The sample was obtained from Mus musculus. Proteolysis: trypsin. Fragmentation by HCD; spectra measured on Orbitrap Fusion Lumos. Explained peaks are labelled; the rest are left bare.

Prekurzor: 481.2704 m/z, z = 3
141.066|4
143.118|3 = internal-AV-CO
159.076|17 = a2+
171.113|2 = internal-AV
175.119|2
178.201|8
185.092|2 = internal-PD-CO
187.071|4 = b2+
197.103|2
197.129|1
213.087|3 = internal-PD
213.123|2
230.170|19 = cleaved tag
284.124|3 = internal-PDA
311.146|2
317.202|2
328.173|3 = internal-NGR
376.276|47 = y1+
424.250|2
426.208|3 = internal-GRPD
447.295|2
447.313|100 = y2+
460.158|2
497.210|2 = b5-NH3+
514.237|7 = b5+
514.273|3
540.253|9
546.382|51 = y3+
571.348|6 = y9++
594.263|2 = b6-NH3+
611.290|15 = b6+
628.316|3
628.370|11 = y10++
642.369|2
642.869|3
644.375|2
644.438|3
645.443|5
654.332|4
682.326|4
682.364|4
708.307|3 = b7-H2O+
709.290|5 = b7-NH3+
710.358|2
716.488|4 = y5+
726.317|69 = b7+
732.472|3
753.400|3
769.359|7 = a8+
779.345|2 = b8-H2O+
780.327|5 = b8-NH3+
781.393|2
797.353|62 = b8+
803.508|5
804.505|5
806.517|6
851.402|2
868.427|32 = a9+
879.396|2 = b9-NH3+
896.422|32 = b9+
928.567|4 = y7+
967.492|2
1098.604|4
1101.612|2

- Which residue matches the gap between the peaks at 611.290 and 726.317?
  It works out to 115.027, which fits aspartate (D) (residue mass 115.027).

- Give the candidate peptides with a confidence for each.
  {"DANGRPDAVVAK[TMT6plex]": "near certain, 99%"}

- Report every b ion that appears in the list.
  b2, b5, b6, b7, b8 and b9.